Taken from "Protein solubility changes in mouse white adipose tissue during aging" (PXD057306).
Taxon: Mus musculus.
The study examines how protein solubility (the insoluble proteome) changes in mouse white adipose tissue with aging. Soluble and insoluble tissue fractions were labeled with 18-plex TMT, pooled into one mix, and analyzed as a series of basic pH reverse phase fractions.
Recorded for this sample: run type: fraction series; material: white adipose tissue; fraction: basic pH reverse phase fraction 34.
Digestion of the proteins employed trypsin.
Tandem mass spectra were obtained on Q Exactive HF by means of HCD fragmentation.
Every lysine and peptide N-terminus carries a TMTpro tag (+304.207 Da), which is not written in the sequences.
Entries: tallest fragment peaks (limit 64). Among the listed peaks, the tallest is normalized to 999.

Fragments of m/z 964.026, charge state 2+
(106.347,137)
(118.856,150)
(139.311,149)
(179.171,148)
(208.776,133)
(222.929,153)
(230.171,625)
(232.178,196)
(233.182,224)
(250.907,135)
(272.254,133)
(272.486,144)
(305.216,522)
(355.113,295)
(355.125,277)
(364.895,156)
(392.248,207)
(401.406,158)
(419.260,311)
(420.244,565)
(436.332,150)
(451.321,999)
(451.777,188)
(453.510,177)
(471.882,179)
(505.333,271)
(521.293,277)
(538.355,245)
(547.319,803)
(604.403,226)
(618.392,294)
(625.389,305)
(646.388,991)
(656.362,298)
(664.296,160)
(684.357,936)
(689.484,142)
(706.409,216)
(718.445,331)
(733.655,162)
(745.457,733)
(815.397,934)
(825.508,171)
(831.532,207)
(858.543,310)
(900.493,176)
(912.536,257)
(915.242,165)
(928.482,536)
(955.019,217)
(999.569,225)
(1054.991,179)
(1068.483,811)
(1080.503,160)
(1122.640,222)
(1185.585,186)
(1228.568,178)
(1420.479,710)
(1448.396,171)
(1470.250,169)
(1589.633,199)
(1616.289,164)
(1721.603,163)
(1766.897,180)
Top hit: DTYMLSSTVSSK
Est. probability: 99%
Modified residues: only the fixed ones
Chemical formula: C71[13C]14H141N15[15N]4O28S
Calculated mass: 1926.0265 Da
Explained intensity: 36%
Bonds covered: 10 of 11
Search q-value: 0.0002
Protein match: Phosphopentomutase (Pgm2, Q7TSV4)
Protein positions: 379-390
Precursor neutral mass: 1926.037 Da
Annotated peaks: 305.216 [whole tag] | 392.248 [a(1)+] | 420.244 [b(1)+] | 451.321 [y(1)+] | 521.293 [b(2)+] | 538.355 [y(2)+] | 625.389 [y(3)+] | 656.362 [a(3)+] | 684.357 [b(3)+] | 815.397 [b(4)+] | 825.508 [y(5)+] | 900.493 [a(5)+] | 912.536 [y(6)+] | 928.482 [b(5)+] | 955.019 [p-H2O++] | 999.569 [y(7)+] | 1185.585 [b(8)-H2O+]